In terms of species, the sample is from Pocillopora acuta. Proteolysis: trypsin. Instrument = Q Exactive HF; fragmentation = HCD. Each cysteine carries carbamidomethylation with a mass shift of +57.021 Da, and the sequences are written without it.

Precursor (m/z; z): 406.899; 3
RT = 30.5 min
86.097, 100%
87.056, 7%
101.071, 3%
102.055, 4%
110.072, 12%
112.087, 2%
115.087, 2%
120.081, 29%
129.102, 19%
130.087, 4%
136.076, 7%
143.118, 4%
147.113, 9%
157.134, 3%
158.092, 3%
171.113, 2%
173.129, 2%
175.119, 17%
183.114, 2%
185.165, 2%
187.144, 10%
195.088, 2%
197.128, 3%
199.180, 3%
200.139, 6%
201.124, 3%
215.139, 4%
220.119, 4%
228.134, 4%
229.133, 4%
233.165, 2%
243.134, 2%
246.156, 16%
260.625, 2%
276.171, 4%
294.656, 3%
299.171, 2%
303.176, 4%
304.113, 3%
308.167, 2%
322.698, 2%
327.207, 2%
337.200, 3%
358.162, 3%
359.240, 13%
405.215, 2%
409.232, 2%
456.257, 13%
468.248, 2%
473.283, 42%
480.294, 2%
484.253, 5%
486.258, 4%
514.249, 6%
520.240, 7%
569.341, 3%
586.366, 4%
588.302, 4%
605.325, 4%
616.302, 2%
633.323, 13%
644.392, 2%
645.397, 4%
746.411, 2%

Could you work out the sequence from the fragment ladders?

Precursor m/z 406.899 at 3+ works out to 1217.675 Da neutral mass.

y ladder, read from the C-terminal end, beginning with water plus a proton (19.018):
y1 175.119: +156.101 = R
y2 246.156: +71.037 = A
y3 359.240: +113.084 = L/I
y4 473.283: +114.043 = N
y5 586.366: +113.083 = L/I
From the end of the y ladder to the whole peptide (MH+): 632.32 = a stretch of undetermined residues

b ions read from the N-terminal end; the starting point is a proton (1.007):
b2 276.171: +275.164 = a gap that could be F + K
b3 405.215: +129.044 = E
b4 520.240: +115.025 = D
b5 633.323: +113.083 = L/I
b6 746.411: +113.088 = L/I

Reading, N- to C-terminus: [275.164]EDLLNLAR (unresolved stretches are given as masses). Each L may be isoleucine.

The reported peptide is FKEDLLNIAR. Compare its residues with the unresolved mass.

FK weighs 275.163, for the gap of 275.164.
The peptide's calculated mass is 1217.677 Da.

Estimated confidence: 98%
Peak labels: y1+ at 175.119; y2+ at 246.156; y3+ at 359.240; y4+ at 473.283; y5+ at 586.366; b2+ at 276.171; b3+ at 405.215; b4+ at 520.240; b4++ at 260.625; b5+ at 633.323; b6+ at 746.411; y1-NH3+ at 158.092; y2-NH3+ at 229.133; y4-NH3+ at 456.257; y5-NH3+ at 569.341; b5-NH3+ at 616.302; a5+ at 605.325; int(LN-CO) at 200.139; int(LN) at 228.134; int(NIA) at 299.171; int(EDL) at 358.162; int(KEDL) at 486.258; immonium L/I at 86.097; immonium N at 87.056; immonium E at 102.055; immonium R-NH3 at 112.087; immonium F at 120.081